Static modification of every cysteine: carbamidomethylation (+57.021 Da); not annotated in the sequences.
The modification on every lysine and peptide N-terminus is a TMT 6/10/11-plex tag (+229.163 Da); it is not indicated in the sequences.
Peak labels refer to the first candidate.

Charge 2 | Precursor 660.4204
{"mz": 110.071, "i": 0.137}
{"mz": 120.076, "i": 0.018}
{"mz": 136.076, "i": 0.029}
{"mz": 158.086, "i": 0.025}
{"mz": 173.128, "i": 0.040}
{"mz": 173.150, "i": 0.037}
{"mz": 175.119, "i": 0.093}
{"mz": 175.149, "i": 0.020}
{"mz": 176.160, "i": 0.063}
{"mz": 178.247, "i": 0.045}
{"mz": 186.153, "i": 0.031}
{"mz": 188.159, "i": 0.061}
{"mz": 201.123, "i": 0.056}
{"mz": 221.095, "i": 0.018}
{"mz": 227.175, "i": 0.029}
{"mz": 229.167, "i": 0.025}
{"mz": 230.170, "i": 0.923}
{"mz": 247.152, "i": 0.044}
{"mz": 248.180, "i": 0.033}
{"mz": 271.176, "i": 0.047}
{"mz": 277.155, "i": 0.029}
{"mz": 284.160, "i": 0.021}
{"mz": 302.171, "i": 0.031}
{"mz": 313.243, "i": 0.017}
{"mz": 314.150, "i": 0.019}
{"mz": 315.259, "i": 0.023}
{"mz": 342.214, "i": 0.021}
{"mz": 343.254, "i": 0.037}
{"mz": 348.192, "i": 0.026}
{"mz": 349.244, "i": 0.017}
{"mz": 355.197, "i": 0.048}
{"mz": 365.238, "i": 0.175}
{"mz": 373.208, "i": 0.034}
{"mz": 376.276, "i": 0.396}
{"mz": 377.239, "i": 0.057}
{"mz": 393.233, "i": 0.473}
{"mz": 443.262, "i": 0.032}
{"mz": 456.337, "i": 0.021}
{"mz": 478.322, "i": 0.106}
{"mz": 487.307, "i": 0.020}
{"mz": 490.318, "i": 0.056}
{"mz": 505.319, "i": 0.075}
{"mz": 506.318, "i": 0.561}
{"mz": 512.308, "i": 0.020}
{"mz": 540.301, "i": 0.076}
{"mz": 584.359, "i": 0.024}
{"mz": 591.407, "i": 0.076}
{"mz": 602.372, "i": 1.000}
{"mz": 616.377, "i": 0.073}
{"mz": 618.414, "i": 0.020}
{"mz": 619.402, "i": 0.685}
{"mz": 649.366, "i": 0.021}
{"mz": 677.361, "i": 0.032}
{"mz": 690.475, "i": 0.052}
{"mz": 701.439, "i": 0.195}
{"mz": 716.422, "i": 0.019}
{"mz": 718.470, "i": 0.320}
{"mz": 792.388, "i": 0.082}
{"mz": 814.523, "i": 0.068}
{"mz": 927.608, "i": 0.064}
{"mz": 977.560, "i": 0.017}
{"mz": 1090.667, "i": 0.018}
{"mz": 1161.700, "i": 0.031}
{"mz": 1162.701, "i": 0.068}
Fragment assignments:
y1: 376.276
y2: 505.319
y3: 602.372
y4: 701.439
y5: 814.523
y6: 927.608
b1: 393.233
b2: 506.318
b3: 619.402
b4: 718.470
y2-H2O: 487.307
y3-H2O: 584.359
a1: 365.238
a2: 478.322
a3: 591.407
a4: 690.475
int(LL): 227.175
Y immonium: 136.076
cleaved tag: 230.170
Peptide: YLLVPEK
Estimated probability: 99%
Mods: only the fixed ones
Calculated monoisotopic mass: 1318.8266 Da
Mass error: -0.3 ppm
Share of listed intensity explained: 75%
Cleavages seen: 6 of 6
Residues whose order the peaks leave open: none

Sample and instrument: organism=Homo sapiens. Experimental condition: material: secretome (cell culture supernatant). Proteolytic enzyme: trypsin. The peptides were measured on Q Exactive.